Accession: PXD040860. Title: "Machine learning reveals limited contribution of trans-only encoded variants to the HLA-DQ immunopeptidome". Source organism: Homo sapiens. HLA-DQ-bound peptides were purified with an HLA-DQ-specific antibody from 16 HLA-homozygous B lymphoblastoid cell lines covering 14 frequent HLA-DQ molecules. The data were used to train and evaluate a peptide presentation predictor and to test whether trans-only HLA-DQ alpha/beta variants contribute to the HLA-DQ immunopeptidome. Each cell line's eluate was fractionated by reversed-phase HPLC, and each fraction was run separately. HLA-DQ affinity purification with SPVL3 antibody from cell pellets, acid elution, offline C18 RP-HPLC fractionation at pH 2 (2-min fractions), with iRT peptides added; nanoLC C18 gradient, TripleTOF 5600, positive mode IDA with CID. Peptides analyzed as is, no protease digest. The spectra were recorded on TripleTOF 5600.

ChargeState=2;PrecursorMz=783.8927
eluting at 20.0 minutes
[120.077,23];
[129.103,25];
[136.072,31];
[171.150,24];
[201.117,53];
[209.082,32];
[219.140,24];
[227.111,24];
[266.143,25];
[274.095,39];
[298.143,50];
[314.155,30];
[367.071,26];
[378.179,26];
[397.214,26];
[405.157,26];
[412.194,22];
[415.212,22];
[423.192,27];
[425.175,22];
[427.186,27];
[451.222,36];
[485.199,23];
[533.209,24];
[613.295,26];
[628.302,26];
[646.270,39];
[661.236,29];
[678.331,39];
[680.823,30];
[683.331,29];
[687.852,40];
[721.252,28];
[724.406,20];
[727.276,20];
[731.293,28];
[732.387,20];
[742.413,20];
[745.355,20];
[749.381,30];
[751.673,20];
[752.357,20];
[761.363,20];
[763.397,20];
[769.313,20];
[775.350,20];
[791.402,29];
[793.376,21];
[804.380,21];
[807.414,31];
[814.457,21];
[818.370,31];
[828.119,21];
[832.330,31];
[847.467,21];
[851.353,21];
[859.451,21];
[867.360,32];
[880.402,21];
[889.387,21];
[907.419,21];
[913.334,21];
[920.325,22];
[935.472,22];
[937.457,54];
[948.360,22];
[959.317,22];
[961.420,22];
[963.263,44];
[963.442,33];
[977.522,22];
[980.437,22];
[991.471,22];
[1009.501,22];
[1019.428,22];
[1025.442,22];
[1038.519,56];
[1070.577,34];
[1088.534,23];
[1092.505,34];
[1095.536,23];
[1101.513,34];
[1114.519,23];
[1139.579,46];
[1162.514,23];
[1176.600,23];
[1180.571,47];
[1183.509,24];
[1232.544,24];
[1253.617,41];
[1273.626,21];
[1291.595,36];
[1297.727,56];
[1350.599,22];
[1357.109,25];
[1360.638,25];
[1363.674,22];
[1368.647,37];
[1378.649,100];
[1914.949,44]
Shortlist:
1) VVDNTTAKEFADSLG [0.99]
Modified residues: none
Monoisotopic mass: 1565.7573 Da
Precursor mass error: +8.6 ppm
Matched intensity: 21%
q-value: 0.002
Precursor neutral mass: 1565.771 Da
Residues whose order the peaks leave open: A7-A11, L14-G15
Fragment matches: 171.150 -> a2 | 613.295 -> b6-NH3 | 680.823 -> b13-H2O++ | 683.331 -> b7-H2O | 937.457 -> y9 | 1038.519 -> y10 | 1088.534 -> b10-NH3 | 1139.579 -> y11 | 1176.600 -> b11 | 1253.617 -> y12 | 1273.626 -> b12-H2O | 1291.595 -> b12 | 1350.599 -> y13-H2O | 1360.638 -> b13-H2O | 1368.647 -> y13 | 1378.649 -> b13